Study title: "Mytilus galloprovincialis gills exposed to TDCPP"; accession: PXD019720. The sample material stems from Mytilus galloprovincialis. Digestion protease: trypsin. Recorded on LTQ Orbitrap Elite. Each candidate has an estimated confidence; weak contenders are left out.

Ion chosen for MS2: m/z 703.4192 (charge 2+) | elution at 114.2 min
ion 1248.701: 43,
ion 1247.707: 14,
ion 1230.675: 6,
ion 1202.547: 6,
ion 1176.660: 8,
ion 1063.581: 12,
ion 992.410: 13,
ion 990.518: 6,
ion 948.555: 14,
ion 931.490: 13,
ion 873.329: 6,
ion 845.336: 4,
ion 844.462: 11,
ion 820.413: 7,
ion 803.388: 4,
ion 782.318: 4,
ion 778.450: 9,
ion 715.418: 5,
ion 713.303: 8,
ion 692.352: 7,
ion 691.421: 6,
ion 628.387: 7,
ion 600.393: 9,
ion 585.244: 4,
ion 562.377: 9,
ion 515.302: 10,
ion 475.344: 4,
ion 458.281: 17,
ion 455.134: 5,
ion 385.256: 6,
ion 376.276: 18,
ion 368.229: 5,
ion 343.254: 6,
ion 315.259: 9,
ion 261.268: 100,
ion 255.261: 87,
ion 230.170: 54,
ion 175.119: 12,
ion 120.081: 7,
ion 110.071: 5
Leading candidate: [TMT6plex]-IDGLSESVK[TMT6plex]
Certainty: 99%
Modifications: a TMT 6/10/11-plex tag on the N-terminus and a TMT 6/10/11-plex tag on K9; Precursor mass error: +0.6 ppm; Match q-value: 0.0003
What each peak is:
230.170: whole tag
376.276: y1
458.281: b2
948.555: y7
931.490: b7
1063.581: y8
844.462: b6
515.302: b3
778.450: y5
562.377: y3
315.259: a1
600.393: a4
628.387: b4
691.421: y4
343.254: b1
715.418: b5
475.344: y2